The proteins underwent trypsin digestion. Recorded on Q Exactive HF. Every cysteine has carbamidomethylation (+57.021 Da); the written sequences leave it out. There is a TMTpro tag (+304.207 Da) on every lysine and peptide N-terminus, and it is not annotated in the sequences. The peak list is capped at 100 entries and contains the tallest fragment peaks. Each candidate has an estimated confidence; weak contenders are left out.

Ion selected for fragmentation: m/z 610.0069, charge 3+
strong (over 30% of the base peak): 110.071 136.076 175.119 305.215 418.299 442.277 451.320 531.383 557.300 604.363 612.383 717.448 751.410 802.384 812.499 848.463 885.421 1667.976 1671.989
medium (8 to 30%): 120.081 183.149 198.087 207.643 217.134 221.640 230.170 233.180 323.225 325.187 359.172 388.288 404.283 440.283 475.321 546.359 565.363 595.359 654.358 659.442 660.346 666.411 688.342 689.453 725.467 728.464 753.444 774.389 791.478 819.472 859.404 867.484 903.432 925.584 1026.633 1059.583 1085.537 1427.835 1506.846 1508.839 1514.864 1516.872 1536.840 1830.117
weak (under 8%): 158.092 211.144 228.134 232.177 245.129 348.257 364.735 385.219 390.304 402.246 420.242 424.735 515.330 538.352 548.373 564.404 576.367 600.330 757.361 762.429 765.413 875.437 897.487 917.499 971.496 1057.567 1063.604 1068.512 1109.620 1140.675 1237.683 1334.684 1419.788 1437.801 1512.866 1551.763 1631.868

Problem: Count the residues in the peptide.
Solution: Number of residues: 13.

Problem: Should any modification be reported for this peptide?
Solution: Nope.

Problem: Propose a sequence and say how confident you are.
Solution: HDMNTLSLPLNIR
Reliability: high

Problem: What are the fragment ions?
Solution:
557.300	b2
812.499	y7
612.383	y5
442.277	b1
802.384	b4
885.421	b5-H2O
110.071	imm(H)
175.119	y1
305.215	intact tag
688.342	b3
925.584	y8
903.432	b5
221.640	b1^2
725.467	y6
1085.537	b7-H2O
1026.633	y9
774.389	a4
325.187	PLN internal
595.359	y5-NH3
660.346	a3
515.330	y4
1140.675	y10
385.219	y3-NH3
402.246	y3
158.092	y1-NH3
875.437	a5